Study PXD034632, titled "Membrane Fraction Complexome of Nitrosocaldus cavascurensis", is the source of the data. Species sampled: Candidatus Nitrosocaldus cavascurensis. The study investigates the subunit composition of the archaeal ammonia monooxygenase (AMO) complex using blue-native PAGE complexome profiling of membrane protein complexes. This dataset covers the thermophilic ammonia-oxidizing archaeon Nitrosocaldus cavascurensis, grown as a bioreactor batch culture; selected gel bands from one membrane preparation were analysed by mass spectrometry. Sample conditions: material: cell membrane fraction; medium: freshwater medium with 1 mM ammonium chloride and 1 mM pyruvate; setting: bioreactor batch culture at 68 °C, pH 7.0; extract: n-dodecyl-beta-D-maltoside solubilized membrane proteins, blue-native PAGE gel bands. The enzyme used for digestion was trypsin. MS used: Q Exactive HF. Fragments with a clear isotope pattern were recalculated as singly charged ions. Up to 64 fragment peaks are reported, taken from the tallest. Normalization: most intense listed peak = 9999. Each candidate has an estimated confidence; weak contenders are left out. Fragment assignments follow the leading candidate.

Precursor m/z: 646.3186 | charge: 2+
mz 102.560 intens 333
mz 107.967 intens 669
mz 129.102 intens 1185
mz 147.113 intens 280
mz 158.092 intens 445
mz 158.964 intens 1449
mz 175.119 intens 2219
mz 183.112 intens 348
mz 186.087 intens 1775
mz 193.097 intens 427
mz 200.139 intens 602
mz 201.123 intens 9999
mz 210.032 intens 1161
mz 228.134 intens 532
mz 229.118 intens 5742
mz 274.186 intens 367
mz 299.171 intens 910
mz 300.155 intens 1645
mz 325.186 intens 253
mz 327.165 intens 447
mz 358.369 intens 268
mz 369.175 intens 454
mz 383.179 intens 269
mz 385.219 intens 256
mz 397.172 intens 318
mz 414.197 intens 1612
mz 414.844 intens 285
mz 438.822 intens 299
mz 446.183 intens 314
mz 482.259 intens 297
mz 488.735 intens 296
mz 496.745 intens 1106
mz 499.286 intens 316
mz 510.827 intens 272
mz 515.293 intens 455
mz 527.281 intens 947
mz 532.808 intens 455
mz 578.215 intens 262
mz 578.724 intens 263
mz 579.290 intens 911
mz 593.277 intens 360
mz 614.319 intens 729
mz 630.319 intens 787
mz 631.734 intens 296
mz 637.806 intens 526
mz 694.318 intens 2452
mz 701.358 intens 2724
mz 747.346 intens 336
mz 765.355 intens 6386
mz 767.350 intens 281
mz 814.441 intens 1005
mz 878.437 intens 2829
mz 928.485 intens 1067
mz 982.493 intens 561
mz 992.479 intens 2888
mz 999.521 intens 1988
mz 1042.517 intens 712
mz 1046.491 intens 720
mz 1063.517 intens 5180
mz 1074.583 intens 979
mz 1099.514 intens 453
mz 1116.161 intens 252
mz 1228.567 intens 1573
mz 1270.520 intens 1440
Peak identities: 175.119 y1 +R; 579.290 y4 +EM(+15.99)K; 694.318 y5 +D; 765.355 y6 +A; 383.179 y6(2+); 878.437 y7 +L; 992.479 y8 +N; 496.745 y8(2+); 1063.517 y9 +A; 229.118 b2 +DI; 300.155 b3 +A; 414.197 b4 +N; 527.281 b5 +L; 158.092 y1-NH3; 515.293 y4-CH4SO; 630.319 y5-CH4SO; 701.358 y6-CH4SO; 747.346 y6-H2O; 814.441 y7-CH4SO; 928.485 y8-CH4SO; 999.521 y9-CH4SO; 1046.491 y9-NH3; 397.172 b4-NH3; 1099.514 b10-H2O; 201.123 a2; 499.286 a5; 614.319 precursor-CH4SO(2+); 637.806 precursor-NH3(2+); 186.087 int AN; 200.139 int NL-CO; 228.134 int NL; 299.171 int IAN
First choice: DIANLADEM(+15.99)KR
Estimated probability: 0.99
PTMs: oxidation on M9
Molecular formula: C52H90N16O20S
Error: -0.9 ppm
Bond coverage: 7 of 10
From protein: Poly(3-hydroxyalkanoate) polymerase subunit PhaE (NCAV_1528, A0A2K5ASS2)
Location: 160-170
Observed mass: 1290.623 Da